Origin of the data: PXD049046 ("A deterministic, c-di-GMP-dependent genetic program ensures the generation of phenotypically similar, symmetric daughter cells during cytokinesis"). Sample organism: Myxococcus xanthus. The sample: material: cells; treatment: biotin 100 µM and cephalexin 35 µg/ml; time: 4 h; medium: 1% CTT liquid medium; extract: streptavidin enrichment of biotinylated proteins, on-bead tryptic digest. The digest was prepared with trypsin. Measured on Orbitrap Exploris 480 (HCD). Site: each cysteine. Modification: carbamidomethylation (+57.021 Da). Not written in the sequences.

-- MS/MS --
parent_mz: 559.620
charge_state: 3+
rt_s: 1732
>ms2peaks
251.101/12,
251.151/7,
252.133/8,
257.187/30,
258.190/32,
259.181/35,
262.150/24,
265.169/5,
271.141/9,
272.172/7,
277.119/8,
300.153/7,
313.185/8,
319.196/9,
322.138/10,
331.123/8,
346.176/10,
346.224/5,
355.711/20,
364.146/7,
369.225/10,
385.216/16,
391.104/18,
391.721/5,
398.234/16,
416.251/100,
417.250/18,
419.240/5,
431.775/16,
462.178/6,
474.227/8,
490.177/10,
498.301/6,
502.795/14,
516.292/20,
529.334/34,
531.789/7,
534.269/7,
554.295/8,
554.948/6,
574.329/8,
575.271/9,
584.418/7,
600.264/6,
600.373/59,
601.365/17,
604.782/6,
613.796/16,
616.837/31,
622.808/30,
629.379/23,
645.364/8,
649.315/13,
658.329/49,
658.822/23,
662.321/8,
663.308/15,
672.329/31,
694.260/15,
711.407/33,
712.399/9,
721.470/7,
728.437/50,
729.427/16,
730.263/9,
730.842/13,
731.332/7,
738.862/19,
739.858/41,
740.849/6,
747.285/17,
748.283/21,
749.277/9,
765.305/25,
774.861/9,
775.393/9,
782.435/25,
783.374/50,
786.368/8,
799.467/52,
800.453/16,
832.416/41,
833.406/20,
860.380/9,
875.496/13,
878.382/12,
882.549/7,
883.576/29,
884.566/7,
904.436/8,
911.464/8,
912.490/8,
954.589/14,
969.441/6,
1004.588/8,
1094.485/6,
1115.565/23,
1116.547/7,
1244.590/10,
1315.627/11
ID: NSEFTDALAQALPTAK [near certain]
PTMs: none; Chemical formula: C73H117N19O26; Explained intensity: 33%; Bond coverage: 9 of 15; Neutral mass: 1675.838 Da; Order not fixed by the main ion series: N1-E3, F4-D6, T14-K16
Peak annotations: 265.169 -> y5++, 271.141 -> internal AQA, 300.153 -> internal DAL, 313.185 -> internal LAQ, 319.196 -> y3+, 331.123 -> b3+, 355.711 -> y7-H2O++, 391.721 -> y8-NH3++, 398.234 -> y4-H2O+, 416.251 -> y4+, 529.334 -> y5+, 600.373 -> y6+, 694.260 -> b6+, 711.407 -> y7-NH3+, 728.437 -> y7+, 747.285 -> b7-H2O+, 748.283 -> b7-NH3+, 765.305 -> b7+, 782.435 -> y8-NH3+, 799.467 -> y8+, 860.380 -> b8-H2O+, 878.382 -> b8+, 1244.590 -> b12-NH3+